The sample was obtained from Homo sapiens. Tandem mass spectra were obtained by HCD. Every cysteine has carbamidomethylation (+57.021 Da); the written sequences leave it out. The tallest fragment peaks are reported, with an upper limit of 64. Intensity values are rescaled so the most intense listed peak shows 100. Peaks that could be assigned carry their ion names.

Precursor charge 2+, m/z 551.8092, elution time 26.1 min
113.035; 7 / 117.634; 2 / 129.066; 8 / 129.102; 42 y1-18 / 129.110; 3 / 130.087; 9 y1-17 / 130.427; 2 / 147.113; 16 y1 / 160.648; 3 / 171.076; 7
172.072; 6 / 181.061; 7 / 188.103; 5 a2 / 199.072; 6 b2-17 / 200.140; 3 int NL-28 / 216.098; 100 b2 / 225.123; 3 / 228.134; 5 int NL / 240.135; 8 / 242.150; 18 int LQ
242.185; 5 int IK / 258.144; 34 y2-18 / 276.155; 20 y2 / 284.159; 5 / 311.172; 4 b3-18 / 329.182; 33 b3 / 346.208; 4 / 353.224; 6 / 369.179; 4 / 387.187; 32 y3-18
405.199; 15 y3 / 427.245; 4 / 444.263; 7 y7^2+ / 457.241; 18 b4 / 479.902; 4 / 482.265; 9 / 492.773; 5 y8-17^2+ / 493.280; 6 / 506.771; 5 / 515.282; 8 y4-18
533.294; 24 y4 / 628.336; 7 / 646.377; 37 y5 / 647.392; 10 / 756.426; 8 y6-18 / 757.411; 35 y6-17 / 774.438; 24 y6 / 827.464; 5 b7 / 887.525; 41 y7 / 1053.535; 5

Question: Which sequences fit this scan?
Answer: TNLQIKEEK (confidence 99%)

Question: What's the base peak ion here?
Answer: Peak m/z 216.098 -> b2: the first 2 residues (TN), charge 1+.

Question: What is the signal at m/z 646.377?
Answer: Ion y5 is the peak at m/z 646.377: the last 5 residues (IKEEK), charge 1+.

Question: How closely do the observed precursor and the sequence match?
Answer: Calculated m/z: 551.8088; error: +0.8 ppm.

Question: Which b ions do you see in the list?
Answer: b2, b3, b4 and b7.